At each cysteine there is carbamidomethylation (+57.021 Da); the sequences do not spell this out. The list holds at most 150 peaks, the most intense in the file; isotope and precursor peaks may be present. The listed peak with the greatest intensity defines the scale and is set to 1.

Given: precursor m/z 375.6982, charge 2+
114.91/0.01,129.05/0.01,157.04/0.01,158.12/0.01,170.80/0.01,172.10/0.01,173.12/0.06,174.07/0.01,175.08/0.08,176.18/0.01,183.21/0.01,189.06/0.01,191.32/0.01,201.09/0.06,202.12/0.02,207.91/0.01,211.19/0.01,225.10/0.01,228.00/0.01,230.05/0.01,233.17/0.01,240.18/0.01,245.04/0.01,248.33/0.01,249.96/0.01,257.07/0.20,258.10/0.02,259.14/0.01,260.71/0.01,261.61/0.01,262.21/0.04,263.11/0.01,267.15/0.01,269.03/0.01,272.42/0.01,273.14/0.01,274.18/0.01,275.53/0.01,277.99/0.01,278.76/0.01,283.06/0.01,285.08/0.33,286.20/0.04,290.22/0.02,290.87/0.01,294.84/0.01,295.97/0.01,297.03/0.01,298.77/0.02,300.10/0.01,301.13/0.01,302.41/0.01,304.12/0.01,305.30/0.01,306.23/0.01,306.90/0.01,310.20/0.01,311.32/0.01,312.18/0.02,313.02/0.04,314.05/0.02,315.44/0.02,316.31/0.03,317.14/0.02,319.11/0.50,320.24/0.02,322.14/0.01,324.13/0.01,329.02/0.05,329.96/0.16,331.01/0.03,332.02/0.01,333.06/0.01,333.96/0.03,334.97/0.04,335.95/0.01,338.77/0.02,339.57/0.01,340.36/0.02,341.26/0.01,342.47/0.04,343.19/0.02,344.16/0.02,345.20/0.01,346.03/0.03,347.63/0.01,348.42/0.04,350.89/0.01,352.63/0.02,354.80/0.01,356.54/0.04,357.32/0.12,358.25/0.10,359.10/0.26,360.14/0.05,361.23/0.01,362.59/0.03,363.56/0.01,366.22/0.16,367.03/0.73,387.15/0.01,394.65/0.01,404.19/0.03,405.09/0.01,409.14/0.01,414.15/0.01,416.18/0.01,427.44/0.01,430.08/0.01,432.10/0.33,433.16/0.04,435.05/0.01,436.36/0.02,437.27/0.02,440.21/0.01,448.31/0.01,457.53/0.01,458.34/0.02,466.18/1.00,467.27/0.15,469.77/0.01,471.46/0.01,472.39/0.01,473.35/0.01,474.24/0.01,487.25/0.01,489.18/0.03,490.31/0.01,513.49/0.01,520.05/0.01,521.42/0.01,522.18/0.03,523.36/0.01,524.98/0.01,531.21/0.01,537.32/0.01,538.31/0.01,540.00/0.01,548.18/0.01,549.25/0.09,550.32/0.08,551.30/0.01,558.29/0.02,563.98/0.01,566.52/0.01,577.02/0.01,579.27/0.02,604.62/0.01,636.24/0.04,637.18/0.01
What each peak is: 175.08 (y1 +R) | 262.21 (y2 +S) | 319.11 (y3 +G) | 466.18 (y4 +F) | 636.24 (y6 +GL) | 285.08 (b4) | 432.10 (b5 +F) | 489.18 (b6 +G) | 558.29 (b7-H2O) | 257.07 (a4) | 404.19 (a5) | 367.03 (prec-H2O++) | 433.16 (b5 iso1) | 467.27 (y4 iso1) | 490.31 (b6 iso1) | 637.18 (y6 iso1)
Proposed sequence: GGGLFGSR - 99%
Elemental formula: C32H51N11O10
Explained intensity: 58%
Backbone bonds with an ion: 5 of 7
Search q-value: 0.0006
Protein match: ATP-dependent RNA helicase DDX4 (Ddx4, Q61496)
Organism: Mus musculus
Precursor neutral mass: 749.382 Da
Stretches of unproven order: G3-L4

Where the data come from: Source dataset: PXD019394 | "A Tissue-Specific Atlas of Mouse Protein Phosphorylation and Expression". Derived from Mus musculus. Experimental condition: run type: fraction series; material: testis; extract: phosphopeptides, SCX-IMAC enrichment; fraction: 9. Cleavage enzyme: trypsin. Measured on LTQ Orbitrap (CID). The fragment scans are low resolution (about ±0.5 m/z).